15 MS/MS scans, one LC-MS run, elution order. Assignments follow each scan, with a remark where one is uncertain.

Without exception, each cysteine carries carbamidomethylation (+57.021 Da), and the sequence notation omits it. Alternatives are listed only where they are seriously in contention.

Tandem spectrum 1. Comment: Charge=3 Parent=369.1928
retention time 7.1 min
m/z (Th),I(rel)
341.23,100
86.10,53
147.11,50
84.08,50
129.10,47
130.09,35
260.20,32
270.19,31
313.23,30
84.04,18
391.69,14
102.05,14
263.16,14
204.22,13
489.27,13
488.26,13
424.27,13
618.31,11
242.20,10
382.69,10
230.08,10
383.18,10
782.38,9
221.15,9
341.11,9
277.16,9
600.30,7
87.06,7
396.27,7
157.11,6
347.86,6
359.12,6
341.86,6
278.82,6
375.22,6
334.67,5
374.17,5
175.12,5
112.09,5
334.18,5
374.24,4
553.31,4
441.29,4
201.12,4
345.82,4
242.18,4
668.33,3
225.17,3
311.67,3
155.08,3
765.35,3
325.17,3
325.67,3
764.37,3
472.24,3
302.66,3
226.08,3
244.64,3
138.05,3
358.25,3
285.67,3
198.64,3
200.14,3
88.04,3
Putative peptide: RLAM[+15.9949]ENN[+0.9840]IK
Certainty: leaning
Also possible: RLAM[+15.9949]EN[+0.9840]NIK [doubtful]
The peaks do not settle the modification site.
From protein: Lipoamide acyltransferase component of branched-chain alpha-keto acid dehydrogenase complex, mitochondrial (Dbt, P53395)
Peak assignments, taking the likeliest candidate: [(341.23, "b3"), (86.10, "imm. L/I"), (147.11, "y1"), (84.08, "imm. K-NH3"), (129.10, "y1-H2O"), (130.09, "y1-NH3"), (260.20, "y2"), (270.19, "b2"), (313.23, "a3"), (84.04, "imm. E-H2O"), (102.05, "imm. E"), (489.27, "y4"), (488.26, "b4"), (424.27, "b4-CH4SO"), (618.31, "y5"), (242.20, "a2"), (230.08, "internal NN[+0.9840]"), (383.18, "y6++"), (782.38, "b7-CH4SO"), (341.11, "internal ENN[+0.9840]-H2O"), (600.30, "y5-H2O"), (87.06, "imm. N"), (347.86, "precursor-CH4SO+++"), (359.12, "internal ENN[+0.9840]"), (375.22, "y3"), (374.17, "y6-H2O++"), (112.09, "imm. R-NH3"), (553.31, "b5-CH4SO"), (242.18, "y2-H2O"), (472.24, "y4-NH3"), (244.64, "b4++")]

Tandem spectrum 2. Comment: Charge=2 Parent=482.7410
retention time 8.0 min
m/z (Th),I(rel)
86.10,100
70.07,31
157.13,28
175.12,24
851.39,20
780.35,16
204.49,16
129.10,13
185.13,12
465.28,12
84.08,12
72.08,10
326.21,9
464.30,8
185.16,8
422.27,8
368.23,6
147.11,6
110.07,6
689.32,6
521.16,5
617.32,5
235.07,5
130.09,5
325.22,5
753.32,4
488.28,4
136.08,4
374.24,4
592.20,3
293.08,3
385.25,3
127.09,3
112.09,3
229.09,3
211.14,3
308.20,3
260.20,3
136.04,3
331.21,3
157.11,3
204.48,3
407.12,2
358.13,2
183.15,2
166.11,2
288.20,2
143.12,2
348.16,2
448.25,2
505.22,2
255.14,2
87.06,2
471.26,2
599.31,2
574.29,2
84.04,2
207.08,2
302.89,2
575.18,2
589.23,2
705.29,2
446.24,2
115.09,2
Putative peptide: LAM[+31.9898]ENNIK
Certainty: fairly confident
Precursor mass error: -2.2 ppm
Matched intensity: 55%
Bond coverage: 7 of 7
From protein: Lipoamide acyltransferase component of branched-chain alpha-keto acid dehydrogenase complex, mitochondrial (Dbt, P53395)
Peak assignments: [(86.10, "imm. L/I"), (157.13, "a2"), (851.39, "y7"), (780.35, "y6"), (129.10, "y1-H2O"), (185.13, "b2"), (84.08, "imm. K-NH3"), (147.11, "y1"), (521.16, "internal M[+31.9898]ENN"), (617.32, "y5"), (235.07, "internal AM[+31.9898]"), (130.09, "y1-NH3"), (488.28, "y4"), (374.24, "y3"), (293.08, "internal M[+31.9898]E"), (229.09, "internal NN"), (260.20, "y2"), (407.12, "internal M[+31.9898]EN"), (358.13, "internal ENN"), (348.16, "b3"), (87.06, "imm. N"), (471.26, "y4-NH3"), (599.31, "y5-H2O"), (84.04, "imm. E-H2O"), (207.08, "internal AM[+31.9898]-CO"), (705.29, "b6")]

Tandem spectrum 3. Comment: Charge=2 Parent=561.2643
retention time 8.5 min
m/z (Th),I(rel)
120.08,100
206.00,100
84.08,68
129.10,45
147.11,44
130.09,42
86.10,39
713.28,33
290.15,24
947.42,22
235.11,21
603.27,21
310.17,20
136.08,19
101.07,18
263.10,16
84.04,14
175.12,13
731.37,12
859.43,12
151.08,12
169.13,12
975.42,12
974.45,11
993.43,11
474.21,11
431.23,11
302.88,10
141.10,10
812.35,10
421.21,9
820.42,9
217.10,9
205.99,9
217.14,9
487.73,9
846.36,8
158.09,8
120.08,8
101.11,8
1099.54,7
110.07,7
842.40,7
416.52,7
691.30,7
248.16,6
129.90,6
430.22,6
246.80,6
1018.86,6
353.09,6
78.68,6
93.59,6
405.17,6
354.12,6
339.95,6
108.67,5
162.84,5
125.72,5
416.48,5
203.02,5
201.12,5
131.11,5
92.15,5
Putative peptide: FDQKGDVYK with a sodium ion in place of a proton (+21.982 Da); the site is not settled
Certainty: fairly confident
From protein: Lipoamide acyltransferase component of branched-chain alpha-keto acid dehydrogenase complex, mitochondrial (Dbt, P53395)
Peak assignments: [(120.08, "imm. F"), (84.08, "imm. K-NH3"), (129.10, "y1-H2O"), (147.11, "y1"), (130.09, "y1-NH3"), (713.28, "b6"), (947.42, "a8"), (235.11, "a2"), (603.27, "y5"), (310.17, "y2"), (136.08, "imm. Y"), (101.07, "imm. Q"), (263.10, "b2"), (84.04, "imm. Q-NH3"), (731.37, "y6"), (859.43, "y7"), (975.42, "b8"), (974.45, "y8"), (812.35, "b7"), (421.21, "y7-H2O++"), (487.73, "y8++"), (101.11, "imm. K"), (842.40, "y7-NH3"), (430.22, "y7++")]

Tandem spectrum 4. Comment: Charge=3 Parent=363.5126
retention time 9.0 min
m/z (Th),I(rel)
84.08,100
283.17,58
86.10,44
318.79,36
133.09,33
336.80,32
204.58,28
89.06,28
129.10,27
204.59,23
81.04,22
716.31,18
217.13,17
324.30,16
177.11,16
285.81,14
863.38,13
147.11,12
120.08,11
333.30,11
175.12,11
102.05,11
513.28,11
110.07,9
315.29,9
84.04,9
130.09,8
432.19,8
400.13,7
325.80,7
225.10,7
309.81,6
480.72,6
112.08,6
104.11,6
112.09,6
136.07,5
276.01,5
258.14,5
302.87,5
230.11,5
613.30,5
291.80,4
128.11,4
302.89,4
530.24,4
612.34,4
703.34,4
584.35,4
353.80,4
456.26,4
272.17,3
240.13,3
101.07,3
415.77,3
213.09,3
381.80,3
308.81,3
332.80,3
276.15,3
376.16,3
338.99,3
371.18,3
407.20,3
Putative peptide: KPFGEHW[+31.9898]R
Certainty: tentative
Peak assignments: [(84.08, "imm. K-NH3"), (716.31, "y5"), (863.38, "y6"), (120.08, "imm. F"), (175.12, "y1"), (102.05, "imm. E"), (110.07, "imm. H"), (84.04, "imm. E-H2O"), (432.19, "y6++"), (480.72, "y7++"), (112.09, "imm. R-NH3"), (530.24, "y3"), (376.16, "y2-NH3")]

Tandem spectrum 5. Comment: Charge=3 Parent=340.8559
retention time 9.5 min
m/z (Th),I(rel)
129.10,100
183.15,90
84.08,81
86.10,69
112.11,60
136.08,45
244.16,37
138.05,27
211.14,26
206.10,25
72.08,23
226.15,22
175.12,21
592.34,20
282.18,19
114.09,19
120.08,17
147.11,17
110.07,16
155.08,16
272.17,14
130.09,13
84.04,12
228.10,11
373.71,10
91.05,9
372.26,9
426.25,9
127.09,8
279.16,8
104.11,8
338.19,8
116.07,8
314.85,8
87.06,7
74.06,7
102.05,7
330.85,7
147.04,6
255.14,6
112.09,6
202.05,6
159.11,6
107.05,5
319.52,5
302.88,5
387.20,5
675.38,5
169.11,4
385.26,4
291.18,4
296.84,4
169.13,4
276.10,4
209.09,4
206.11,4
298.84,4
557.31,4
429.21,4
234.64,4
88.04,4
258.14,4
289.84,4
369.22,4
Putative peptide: [+26.0157]-ALAM[+15.9949]GYKPK
Certainty: fairly confident
Precursor mass error: -1.5 ppm
Matched intensity: 56%
Bond coverage: 6 of 8
From protein: Trifunctional enzyme subunit beta, mitochondrial (Hadhb, Q99JY0)
Peak assignments: [(129.10, "y1-H2O"), (183.15, "a2"), (84.08, "imm. K-NH3"), (86.10, "imm. L/I"), (136.08, "imm. Y"), (244.16, "y2"), (211.14, "b2"), (226.15, "y2-H2O"), (592.34, "y5"), (282.18, "b3"), (147.11, "y1"), (130.09, "y1-NH3"), (372.26, "y3"), (74.06, "y1++"), (319.52, "precursor-CH4SO+++"), (675.38, "y6-CH4SO"), (276.10, "internal AM[+15.9949]G"), (429.21, "b4")]

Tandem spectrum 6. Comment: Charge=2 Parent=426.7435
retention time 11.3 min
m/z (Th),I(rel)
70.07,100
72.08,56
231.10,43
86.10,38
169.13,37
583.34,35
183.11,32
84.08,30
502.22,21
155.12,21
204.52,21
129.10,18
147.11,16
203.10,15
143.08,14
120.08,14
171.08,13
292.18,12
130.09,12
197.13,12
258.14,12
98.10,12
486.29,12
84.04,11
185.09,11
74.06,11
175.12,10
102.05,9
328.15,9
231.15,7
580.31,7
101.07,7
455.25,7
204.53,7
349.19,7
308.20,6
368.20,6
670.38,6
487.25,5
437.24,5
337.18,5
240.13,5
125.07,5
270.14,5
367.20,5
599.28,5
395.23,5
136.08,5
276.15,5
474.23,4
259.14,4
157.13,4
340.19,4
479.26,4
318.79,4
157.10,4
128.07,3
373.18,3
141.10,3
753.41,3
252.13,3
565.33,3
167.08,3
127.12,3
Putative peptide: [+26.0157]-VGSPPLEK
Certainty: leaning
Peak assignments: [(70.07, "imm. P"), (72.08, "imm. V"), (86.10, "imm. L/I"), (583.34, "y5"), (183.11, "b2"), (84.08, "imm. K-NH3"), (155.12, "a2"), (129.10, "y1-H2O"), (147.11, "y1"), (292.18, "y5++"), (130.09, "y1-NH3"), (258.14, "y2-H2O"), (98.10, "a1"), (486.29, "y4"), (84.04, "imm. E-H2O"), (185.09, "internal SP"), (102.05, "imm. E"), (349.19, "b4-H2O"), (308.20, "internal PPL"), (670.38, "y6"), (437.24, "internal PPLE"), (270.14, "b3"), (367.20, "b4"), (395.23, "internal SPPL"), (276.15, "y2"), (340.19, "internal PLE"), (157.10, "internal SP-CO"), (252.13, "b3-H2O"), (565.33, "y5-H2O"), (167.08, "internal SP-H2O")]

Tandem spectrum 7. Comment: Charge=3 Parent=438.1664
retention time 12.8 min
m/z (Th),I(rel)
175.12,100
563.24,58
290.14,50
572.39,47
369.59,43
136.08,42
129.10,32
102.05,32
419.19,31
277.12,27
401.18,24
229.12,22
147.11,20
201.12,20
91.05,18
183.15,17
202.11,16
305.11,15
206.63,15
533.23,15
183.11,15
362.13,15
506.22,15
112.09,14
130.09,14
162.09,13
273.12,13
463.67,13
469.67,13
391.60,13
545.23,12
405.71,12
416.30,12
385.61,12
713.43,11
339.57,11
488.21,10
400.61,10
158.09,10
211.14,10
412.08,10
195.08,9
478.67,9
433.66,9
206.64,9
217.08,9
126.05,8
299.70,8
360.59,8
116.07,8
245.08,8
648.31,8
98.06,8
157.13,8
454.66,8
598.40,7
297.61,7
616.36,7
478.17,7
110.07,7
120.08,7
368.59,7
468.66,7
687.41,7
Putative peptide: IDEPLEGSEDR + an iron(III) ion in place of three protons (+52.911 Da) (site open)
Certainty: fairly confident
From protein: Heterogeneous nuclear ribonucleoprotein K (Hnrnpk, P61979)
Peak assignments: [(175.12, "y1"), (563.24, "y5"), (290.14, "y2"), (102.05, "imm. E"), (419.19, "y3"), (401.18, "y3-H2O"), (229.12, "b2"), (201.12, "a2"), (506.22, "y4"), (112.09, "imm. R-NH3"), (273.12, "y2-NH3"), (545.23, "y5-H2O"), (488.21, "y4-H2O"), (158.09, "y1-NH3")]

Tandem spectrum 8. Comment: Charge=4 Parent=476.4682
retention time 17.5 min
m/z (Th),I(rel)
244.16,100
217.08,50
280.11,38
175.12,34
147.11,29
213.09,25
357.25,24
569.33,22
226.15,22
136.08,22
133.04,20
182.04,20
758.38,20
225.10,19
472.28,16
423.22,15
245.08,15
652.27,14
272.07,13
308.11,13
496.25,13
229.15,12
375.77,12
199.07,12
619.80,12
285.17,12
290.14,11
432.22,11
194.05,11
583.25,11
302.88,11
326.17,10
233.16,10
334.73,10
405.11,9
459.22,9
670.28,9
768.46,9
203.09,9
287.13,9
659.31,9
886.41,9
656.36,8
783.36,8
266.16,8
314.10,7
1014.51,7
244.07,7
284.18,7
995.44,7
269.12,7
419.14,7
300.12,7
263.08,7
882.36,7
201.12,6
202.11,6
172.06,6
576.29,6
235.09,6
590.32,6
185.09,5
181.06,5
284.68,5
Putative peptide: N[+0.9840]ECFLSHKDDSPDLPK
Certainty: confident
Precursor mass error: -1.5 ppm
Matched intensity: 43%
Bond coverage: 12 of 15
From protein: Albumin (ALB, P02769)
Peak assignments: [(244.16, "y2"), (217.08, "a2"), (147.11, "y1"), (357.25, "y3"), (569.33, "y5"), (226.15, "y2-H2O"), (133.04, "imm. C(cam)"), (472.28, "y4"), (423.22, "internal PDLP"), (245.08, "b2"), (619.80, "y11++"), (285.17, "y5++"), (326.17, "internal PDL"), (405.11, "b3"), (886.41, "y8"), (656.36, "y6"), (1014.51, "y9"), (300.12, "internal DSP"), (576.29, "y10++")]

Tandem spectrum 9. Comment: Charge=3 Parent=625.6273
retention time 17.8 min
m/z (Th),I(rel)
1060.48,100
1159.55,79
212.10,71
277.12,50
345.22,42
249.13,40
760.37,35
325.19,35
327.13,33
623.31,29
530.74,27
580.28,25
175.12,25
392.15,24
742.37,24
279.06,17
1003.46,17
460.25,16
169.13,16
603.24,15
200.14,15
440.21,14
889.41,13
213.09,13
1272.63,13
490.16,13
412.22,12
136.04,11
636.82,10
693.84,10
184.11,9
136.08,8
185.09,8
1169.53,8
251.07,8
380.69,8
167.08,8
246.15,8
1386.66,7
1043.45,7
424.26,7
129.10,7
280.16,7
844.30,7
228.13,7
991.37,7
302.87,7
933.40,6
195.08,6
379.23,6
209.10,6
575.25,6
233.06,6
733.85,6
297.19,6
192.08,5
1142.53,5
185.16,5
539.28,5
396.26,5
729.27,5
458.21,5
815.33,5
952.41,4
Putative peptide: IM[+31.9898]DPNIVGNEHYDVAR
Certainty: fairly confident
Precursor mass error: -1.5 ppm
Matched intensity: 84%
Bond coverage: 14 of 15
From protein: ATP synthase F(1) complex catalytic subunit beta, mitochondrial (Atp5f1b, P56480)
Peak assignments: [(1060.48, "y9"), (1159.55, "y10"), (212.10, "internal PN"), (277.12, "b2"), (345.22, "y3"), (249.13, "a2"), (760.37, "y6"), (325.19, "internal PNI"), (327.13, "internal DPN"), (623.31, "y5"), (530.74, "y9++"), (580.28, "y10++"), (175.12, "y1"), (392.15, "b3"), (742.37, "y13++"), (279.06, "internal M[+31.9898]D"), (1003.46, "y8"), (460.25, "y4"), (603.24, "b5"), (200.14, "internal NI-CO"), (440.21, "internal DPNI"), (889.41, "y7"), (213.09, "internal DP"), (1272.63, "y11"), (490.16, "internal M[+31.9898]DPN"), (636.82, "y11++"), (693.84, "y12++"), (184.11, "internal PN-CO"), (136.08, "imm. Y"), (185.09, "internal DP-CO"), (251.07, "internal M[+31.9898]D-CO"), (380.69, "y6++"), (246.15, "y2"), (1386.66, "y12"), (1043.45, "y9-NH3"), (424.26, "internal PNIV"), (228.13, "internal NI"), (575.25, "a5"), (733.85, "y13-NH3++")]

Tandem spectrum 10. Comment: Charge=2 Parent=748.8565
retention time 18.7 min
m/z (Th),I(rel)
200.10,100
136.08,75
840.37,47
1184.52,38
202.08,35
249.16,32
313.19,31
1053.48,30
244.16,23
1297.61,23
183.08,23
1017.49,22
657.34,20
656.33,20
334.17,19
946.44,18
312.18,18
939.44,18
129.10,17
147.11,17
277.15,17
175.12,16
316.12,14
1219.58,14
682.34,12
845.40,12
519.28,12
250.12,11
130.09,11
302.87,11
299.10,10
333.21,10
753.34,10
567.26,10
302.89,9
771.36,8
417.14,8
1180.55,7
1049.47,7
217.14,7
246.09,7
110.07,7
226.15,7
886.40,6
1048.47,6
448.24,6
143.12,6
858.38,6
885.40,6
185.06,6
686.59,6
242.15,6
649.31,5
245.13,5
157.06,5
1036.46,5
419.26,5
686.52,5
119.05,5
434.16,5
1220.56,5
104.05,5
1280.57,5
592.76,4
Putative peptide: AQIMNVSWSAD[-18.0106]HR
Certainty: tentative
Also possible: AQIMNVSWS[-18.0106]ADHR [doubtful]
The peaks do not settle the modification site.
From protein: Lipoamide acyltransferase component of branched-chain alpha-keto acid dehydrogenase complex, mitochondrial (Dbt, P53395)
Peak assignments, taking the likeliest candidate: [(200.10, "b2"), (840.37, "y7"), (1184.52, "y10"), (313.19, "b3"), (1053.48, "y9"), (1297.61, "y11"), (183.08, "b2-NH3"), (657.34, "b6"), (312.18, "y2"), (939.44, "y8"), (175.12, "y1"), (753.34, "y6"), (567.26, "y5"), (217.14, "internal IM-CO"), (246.09, "internal MN"), (110.07, "imm. H"), (242.15, "internal QI"), (649.31, "y11++"), (245.13, "internal IM"), (1036.46, "y9-NH3"), (104.05, "imm. M"), (1280.57, "y11-NH3"), (592.76, "y10++")]

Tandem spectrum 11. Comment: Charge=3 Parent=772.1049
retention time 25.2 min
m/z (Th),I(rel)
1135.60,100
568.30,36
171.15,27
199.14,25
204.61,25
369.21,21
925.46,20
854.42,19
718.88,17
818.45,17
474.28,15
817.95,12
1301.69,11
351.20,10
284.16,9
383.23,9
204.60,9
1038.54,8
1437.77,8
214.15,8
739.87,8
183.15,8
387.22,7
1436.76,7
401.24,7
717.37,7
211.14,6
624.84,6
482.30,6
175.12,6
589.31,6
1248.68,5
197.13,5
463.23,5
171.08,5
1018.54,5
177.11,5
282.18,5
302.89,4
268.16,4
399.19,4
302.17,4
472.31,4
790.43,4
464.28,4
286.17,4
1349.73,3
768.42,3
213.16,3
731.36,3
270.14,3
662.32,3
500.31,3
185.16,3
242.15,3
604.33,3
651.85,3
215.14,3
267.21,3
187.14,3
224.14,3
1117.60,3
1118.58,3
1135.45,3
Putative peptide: no confident match

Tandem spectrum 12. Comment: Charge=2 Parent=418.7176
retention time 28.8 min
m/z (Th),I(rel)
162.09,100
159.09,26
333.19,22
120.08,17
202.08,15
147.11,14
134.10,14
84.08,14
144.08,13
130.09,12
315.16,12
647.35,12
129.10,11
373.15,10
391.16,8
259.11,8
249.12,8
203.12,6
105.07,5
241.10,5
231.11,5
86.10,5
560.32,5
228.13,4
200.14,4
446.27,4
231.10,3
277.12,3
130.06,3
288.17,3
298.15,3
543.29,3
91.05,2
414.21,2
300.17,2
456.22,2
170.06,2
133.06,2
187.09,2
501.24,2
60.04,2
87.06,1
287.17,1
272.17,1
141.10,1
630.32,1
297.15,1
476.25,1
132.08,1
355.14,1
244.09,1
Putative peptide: no reliable match

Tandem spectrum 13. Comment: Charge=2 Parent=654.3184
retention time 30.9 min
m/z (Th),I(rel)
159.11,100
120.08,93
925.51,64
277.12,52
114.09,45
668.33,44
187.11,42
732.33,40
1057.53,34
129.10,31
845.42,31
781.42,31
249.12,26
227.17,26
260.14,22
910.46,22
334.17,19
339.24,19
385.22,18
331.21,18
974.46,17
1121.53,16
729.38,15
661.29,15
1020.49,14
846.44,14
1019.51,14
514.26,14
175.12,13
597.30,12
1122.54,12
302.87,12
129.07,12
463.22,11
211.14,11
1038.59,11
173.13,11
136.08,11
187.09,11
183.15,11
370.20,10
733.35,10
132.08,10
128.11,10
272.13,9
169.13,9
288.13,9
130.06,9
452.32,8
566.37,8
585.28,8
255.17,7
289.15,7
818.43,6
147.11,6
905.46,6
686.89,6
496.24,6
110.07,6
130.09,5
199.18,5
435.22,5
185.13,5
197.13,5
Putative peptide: SVFEIAM[+15.9949]ELN[-17.0265]R
Certainty: leaning
Peak assignments: [(159.11, "a2"), (120.08, "imm. F"), (668.33, "y6-CH4SO"), (187.11, "b2"), (732.33, "y6"), (1057.53, "y9-CH4SO"), (845.42, "y7"), (781.42, "y7-CH4SO"), (910.46, "y8-CH4SO"), (334.17, "b3"), (385.22, "y3"), (974.46, "y8"), (1121.53, "y9"), (661.29, "y5"), (514.26, "y4"), (175.12, "y1"), (597.30, "y5-CH4SO"), (463.22, "b4"), (272.13, "y2"), (435.22, "a4")]

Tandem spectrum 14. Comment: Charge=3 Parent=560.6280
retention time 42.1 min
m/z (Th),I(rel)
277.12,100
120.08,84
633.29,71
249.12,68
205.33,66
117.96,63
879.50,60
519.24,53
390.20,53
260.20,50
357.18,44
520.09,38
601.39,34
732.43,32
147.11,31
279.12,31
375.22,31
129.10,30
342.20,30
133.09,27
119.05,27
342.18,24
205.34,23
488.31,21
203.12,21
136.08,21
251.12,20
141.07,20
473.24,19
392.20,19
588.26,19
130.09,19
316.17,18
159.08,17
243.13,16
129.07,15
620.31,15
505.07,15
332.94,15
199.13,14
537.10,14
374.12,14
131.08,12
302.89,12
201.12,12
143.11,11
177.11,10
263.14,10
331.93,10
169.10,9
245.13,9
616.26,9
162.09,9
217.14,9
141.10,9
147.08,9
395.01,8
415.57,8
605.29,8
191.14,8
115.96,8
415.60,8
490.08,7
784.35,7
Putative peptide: [+26.0157]-SYLENPAFMLLDLK
Certainty: fairly confident
Precursor mass error: -1.1 ppm
Matched intensity: 63%
Bond coverage: 11 of 13
From protein: Lipoamide acyltransferase component of branched-chain alpha-keto acid dehydrogenase complex, mitochondrial (Dbt, P53395)
Peak assignments: [(277.12, "b2"), (120.08, "imm. F"), (633.29, "b5"), (249.12, "a2"), (879.50, "y7"), (519.24, "b4"), (390.20, "b3"), (260.20, "y2"), (357.18, "internal LEN"), (601.39, "y5"), (732.43, "y6"), (147.11, "y1"), (279.12, "internal FM"), (375.22, "y3"), (129.10, "y1-H2O"), (342.20, "internal LLD"), (488.31, "y4"), (136.08, "imm. Y"), (251.12, "internal FM-CO"), (473.24, "internal MLLD"), (392.20, "internal FML"), (130.09, "y1-NH3"), (316.17, "internal PAF"), (243.13, "internal LE"), (169.10, "internal PA"), (245.13, "internal ML"), (616.26, "b5-NH3"), (217.14, "internal ML-CO"), (141.10, "internal PA-CO"), (605.29, "a5"), (784.35, "b7-NH3")]

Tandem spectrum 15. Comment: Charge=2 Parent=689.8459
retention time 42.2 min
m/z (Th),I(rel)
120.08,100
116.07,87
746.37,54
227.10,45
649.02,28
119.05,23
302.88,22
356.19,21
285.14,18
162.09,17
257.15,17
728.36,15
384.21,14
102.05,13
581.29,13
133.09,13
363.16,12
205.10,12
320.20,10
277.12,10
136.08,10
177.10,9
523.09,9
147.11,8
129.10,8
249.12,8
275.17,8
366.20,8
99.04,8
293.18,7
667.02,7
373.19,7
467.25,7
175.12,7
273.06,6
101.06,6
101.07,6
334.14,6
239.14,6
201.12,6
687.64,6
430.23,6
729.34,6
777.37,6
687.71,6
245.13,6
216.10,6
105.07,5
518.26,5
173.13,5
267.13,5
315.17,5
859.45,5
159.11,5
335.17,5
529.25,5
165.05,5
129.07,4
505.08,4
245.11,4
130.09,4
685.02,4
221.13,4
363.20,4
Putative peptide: [+42.0106]-EIVTNFLAGFEP
Certainty: fairly confident
Precursor mass error: -3.2 ppm
Matched intensity: 60%
Bond coverage: 6 of 11
From protein: ATP synthase F(1) complex subunit alpha, mitochondrial (Atp5f1a, Q03265)
Peak assignments: [(120.08, "imm. F"), (116.07, "y1"), (746.37, "b6"), (227.10, "y2-H2O"), (285.14, "b2"), (257.15, "a2"), (728.36, "b6-H2O"), (384.21, "b3"), (102.05, "imm. E"), (581.29, "b5-H2O"), (363.16, "internal TNF"), (205.10, "internal GF"), (277.12, "internal FE"), (177.10, "internal GF-CO"), (249.12, "internal FE-CO"), (366.20, "b3-H2O"), (467.25, "b4-H2O"), (334.14, "internal GFE"), (201.12, "internal VT"), (729.34, "b6-NH3"), (216.10, "internal TN"), (173.13, "internal VT-CO"), (267.13, "b2-H2O"), (315.17, "internal VTN"), (859.45, "b7"), (245.11, "y2")]

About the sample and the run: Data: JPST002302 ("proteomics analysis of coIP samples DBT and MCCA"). Sample organism: Mus musculus. The sample: treatment: anti-DBT antibody pull-down. The protease here was trypsin. The measurements used Q Exactive as the mass spectrometer and HCD for fragmentation.